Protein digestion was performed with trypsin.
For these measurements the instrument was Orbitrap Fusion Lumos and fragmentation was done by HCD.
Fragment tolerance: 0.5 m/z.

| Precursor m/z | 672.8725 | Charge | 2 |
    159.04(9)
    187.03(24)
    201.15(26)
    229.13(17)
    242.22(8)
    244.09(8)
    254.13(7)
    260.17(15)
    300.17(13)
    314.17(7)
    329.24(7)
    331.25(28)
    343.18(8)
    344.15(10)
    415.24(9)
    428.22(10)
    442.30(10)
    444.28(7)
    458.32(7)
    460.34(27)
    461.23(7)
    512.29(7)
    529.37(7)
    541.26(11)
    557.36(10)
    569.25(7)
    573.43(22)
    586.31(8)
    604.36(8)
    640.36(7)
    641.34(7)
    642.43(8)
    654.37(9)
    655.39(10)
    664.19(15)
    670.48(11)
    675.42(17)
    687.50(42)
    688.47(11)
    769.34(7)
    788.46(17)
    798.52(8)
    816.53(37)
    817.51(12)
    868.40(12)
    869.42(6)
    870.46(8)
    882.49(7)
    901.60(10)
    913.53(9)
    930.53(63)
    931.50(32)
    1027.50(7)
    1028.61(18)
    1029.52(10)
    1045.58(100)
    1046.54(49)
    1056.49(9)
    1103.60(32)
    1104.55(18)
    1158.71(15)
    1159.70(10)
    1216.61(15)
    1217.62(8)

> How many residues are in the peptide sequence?
Its length is 12 residues.

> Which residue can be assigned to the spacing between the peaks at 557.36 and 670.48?
Observed 113.12, residue mass 113.08, matched to leucine or isoleucine (L/I).

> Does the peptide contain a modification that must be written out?
No modification to report.

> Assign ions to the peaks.
604.36 is y5 | 675.42 is y6 +A | 788.46 is y7 +L | 901.60 is y8 +L | 1103.60 is y10 +SD | 1216.61 is y11 +L | 242.22 is b2 +KL | 444.28 is b4 +SD | 557.36 is b5 +L | 670.48 is b6 +L | 870.46 is b8 +AE | 201.15 is y2-NH3 | 458.32 is y4-NH3 | 586.31 is y5-H2O | 529.37 is a5 | 642.43 is a6 | 664.19 is p-H2O 2+ | 1104.55 is y10 M+1 | 1217.62 is y11 M+1

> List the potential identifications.
* KLSDLLAEEQAK | almost certain, 99%

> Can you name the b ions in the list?
b2, b4, b5, b6 and b8.

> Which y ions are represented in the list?
y5, y6, y7, y8, y10 and y11.